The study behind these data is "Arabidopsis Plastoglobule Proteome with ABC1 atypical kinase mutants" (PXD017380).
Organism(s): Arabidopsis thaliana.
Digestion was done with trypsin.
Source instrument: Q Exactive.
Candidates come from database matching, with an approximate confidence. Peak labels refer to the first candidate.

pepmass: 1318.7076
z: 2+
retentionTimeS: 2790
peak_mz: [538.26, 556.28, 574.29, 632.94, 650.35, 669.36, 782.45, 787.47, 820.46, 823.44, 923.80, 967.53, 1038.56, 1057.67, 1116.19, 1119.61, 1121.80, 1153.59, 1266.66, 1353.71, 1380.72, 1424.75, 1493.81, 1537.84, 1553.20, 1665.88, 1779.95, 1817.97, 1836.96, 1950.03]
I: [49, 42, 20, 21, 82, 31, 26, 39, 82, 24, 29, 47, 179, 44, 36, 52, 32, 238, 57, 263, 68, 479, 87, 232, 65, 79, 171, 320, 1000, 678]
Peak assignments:
650.35,y6
820.46,y8 +GL
967.53,y9 +F
1038.56,y10 +A
1153.59,y11 +D
1266.66,y12 +I
1353.71,y13 +S
1424.75,y14 +A
1537.84,y15 +I
1665.88,y16 +Q
1779.95,y17 +N
1836.96,y18 +G
1950.03,y19 +L
574.29,b6
556.28,b6-H2O
669.36,b7-H2O
782.45,b8-H2O
Possible identities:
- SATINSILGNQIASIDAFGLSTTSVR	99%
Modifications: none; Precursor neutral mass: 2635.401 Da